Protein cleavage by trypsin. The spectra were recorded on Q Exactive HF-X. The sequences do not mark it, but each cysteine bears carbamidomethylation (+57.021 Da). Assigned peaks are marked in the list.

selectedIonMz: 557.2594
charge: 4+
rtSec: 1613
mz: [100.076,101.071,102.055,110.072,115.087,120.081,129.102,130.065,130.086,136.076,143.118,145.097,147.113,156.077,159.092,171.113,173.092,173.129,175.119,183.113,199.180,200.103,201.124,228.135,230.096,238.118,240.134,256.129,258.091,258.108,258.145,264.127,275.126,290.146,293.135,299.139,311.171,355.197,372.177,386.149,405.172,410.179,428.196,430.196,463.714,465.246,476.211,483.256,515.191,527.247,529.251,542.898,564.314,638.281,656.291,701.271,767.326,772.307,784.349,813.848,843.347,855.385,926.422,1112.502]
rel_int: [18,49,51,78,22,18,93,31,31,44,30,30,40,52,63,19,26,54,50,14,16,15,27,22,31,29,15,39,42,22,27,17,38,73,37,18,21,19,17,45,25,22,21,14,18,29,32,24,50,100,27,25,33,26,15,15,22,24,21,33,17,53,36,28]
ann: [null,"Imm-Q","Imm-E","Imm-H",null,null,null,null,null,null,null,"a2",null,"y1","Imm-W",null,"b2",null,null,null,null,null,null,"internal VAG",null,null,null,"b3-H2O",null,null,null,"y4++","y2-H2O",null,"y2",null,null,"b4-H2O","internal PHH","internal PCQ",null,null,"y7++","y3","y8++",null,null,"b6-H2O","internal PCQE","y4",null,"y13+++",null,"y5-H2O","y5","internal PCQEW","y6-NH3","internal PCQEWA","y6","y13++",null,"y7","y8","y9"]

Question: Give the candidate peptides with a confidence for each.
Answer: ATTVAGVPCQEWAAQEPHHH
Match probability: 0.99
Other possibilities: none